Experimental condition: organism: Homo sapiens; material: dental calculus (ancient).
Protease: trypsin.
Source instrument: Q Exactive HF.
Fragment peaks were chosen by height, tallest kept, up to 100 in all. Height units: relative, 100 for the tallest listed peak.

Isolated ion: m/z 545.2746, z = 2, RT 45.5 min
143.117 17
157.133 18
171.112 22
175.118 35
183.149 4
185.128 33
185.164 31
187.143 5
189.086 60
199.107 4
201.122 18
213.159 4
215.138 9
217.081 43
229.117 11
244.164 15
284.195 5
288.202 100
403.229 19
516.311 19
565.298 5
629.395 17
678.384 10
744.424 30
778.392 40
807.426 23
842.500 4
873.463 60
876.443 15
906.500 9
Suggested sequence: SEEDLLDIR (secure, 99%)
Share of listed intensity explained: 60%
Bonds covered: 7 of 8
Measured neutral mass: 1088.535 Da
Order not fixed by the main ion series: S1-E2
Identified fragments: 288.202 = y2, 189.086 = a2, 873.463 = y7, 217.081 = b2, 175.118 = y1, 744.424 = y6, 403.229 = y3, 516.311 = y4, 201.122 = internal DL-CO, 629.395 = y5, 229.117 = internal DL